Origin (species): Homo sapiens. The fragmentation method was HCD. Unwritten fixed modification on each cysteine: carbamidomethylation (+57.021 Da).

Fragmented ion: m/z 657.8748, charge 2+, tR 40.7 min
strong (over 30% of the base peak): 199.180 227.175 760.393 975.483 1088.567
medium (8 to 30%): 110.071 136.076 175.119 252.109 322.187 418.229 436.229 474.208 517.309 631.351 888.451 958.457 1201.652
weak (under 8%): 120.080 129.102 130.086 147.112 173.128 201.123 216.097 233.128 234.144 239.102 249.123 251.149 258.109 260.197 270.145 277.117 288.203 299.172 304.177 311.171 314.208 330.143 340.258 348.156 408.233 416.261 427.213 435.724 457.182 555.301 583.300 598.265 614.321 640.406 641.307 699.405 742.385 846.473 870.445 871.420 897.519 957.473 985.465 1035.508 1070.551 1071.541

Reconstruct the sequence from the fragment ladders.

The precursor's neutral mass is 1313.735 Da, given m/z 657.8748 and charge 2+.

From a start of water plus a proton (19.018), the y ions read from the C-terminal end:
y1 175.119: +156.101 = R
y2 288.203: +113.084 = L/I
y3 416.261: +128.058 = Q
y4 517.309: +101.048 = T
y5 631.351: +114.042 = N
y6 760.393: +129.042 = E
y7 888.451: +128.058 = Q
y8 975.483: +87.032 = S
y9 1088.567: +113.084 = L/I
y10 1201.652: +113.085 = L/I
Intact peptide (MH+) less the final y ion: 113.09 = L/I

b series, read from the N-terminus, beginning at a proton (1.007):
b2 227.175: +226.168 = maybe L/I + L/I
b3 340.258: +113.083 = L/I

We match the spectrum to ILLSQENTQIR, calculated mass 1313.730 Da. The steps do not tell L from I, so the letters chosen there are not shown by the ladders.

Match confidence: 99%
Peak labels: 975.483 (y8), 1088.567 (y9), 199.180 (a2), 227.175 (b2), 760.393 (y6), 888.451 (y7), 631.351 (y5), 175.119 (y1), 1201.652 (y10), 517.309 (y4), 958.457 (y8-17), 871.420 (y7-17), 288.203 (y2), 216.097 (int. SQ), 201.123 (int. LS), 416.261 (y3), 957.473 (y8-18), 1071.541 (y9-17), 1070.551 (y9-18), 340.258 (b3), 614.321 (y5-17), 173.128 (int. LS-28), 435.724 (y7-18(2+)), 742.385 (y6-18), 314.208 (int. LLS), 258.109 (int. QE), 870.445 (y7-18)